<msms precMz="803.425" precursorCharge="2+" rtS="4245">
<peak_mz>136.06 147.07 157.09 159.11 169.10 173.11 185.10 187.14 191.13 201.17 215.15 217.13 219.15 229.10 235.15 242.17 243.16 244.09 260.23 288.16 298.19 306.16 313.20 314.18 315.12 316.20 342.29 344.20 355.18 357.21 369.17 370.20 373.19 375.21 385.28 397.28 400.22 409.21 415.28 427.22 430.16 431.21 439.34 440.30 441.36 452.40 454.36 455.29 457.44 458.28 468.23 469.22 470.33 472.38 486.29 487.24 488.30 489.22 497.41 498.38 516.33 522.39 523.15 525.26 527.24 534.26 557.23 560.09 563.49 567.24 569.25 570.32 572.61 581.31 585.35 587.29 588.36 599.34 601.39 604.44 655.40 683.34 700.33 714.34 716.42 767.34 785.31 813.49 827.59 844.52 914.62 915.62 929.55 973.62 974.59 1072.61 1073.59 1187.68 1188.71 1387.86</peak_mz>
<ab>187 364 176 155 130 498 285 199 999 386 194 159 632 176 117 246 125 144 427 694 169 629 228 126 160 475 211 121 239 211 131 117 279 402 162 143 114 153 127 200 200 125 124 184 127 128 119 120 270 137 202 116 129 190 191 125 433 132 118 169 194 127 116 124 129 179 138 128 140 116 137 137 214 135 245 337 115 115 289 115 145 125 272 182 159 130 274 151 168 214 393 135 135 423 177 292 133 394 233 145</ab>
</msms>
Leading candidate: AFSLDVEQDIIDIK
Confidence in the match: 0.99
Lower-ranked matches: none in contention
Calculated monoisotopic mass: 1604.8298 Da; Share of listed intensity explained: 40%; Backbone bonds with an ion: 12 of 13; Species: Trypanosoma brucei
Assigned peaks: 147.07 [y1 +K], 260.23 [y2 +I], 375.21 [y3 +D], 488.30 [y4 +I], 601.39 [y5 +I], 716.42 [y6 +D], 844.52 [y7 +Q], 973.62 [y8 +E], 1072.61 [y9 +V], 1187.68 [y10 +D], 1387.86 [y12 +SL], 219.15 [b2 +AF], 306.16 [b3 +S], 534.26 [b5 +LD], 242.17 [y2-H2O], 357.21 [y3-H2O], 470.33 [y4-H2O], 201.17 [b2-H2O], 288.16 [b3-H2O], 516.33 [b5-H2O], 191.13 [a2], 489.22 [y4 iso1], 974.59 [y8 iso1], 1073.59 [y9 iso1], 1188.71 [y10 iso1]

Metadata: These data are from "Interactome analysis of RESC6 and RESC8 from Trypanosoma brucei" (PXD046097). Material from Trypanosoma brucei was analysed. Experimental condition: strain: procyclic form 29-13; material: mitochondrial extract; extract: streptavidin pulldown of biotinylated proteins; genotype: parental (no TurboID). enzyme=trypsin. MS instrument: Orbitrap Fusion Lumos | fragmentation: HCD. Fragment tolerance: 0.5 m/z.